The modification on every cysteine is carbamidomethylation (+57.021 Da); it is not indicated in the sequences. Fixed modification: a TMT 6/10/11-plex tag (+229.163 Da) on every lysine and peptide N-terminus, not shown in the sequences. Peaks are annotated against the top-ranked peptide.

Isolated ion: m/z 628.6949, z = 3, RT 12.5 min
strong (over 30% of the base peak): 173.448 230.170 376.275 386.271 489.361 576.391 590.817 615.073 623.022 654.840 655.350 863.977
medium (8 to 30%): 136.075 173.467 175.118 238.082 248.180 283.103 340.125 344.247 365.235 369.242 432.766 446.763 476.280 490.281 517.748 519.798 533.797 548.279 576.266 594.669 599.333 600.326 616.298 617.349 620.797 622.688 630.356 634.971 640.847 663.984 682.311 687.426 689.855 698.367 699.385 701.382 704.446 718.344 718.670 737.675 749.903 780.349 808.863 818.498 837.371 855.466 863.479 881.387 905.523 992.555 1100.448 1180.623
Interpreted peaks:
mz,ion
376.275,y1
489.361,y2
576.391,y3
704.446,y4
818.498,y5
905.523,y6
992.555,y7
701.382,y11++
749.903,y12++
386.271,b1
446.763,b6++
490.281,b7++
533.797,b8++
1180.623,b9
590.817,b9++
654.840,b10++
698.367,b11++
687.426,y4-NH3
689.855,b11-NH3++
622.688,precursor-H2O+++
623.022,precursor-NH3+++
230.170,tag ion
ID: RPPPSQSSNQSIK
P(correct): 99%
PTMs: only the fixed ones
Molecular formula: C75[13C]8H140N22[15N]2O25
Theoretical neutral mass: 1883.0631 Da
Intensity explained: 45%
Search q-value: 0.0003
Measured neutral mass: 1883.063 Da

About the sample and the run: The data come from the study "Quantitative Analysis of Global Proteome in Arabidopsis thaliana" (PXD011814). This one is from Arabidopsis thaliana. Sample conditions: material: seedling. Proteolysis was carried out with trypsin. Run on Q Exactive, fragmented with HCD.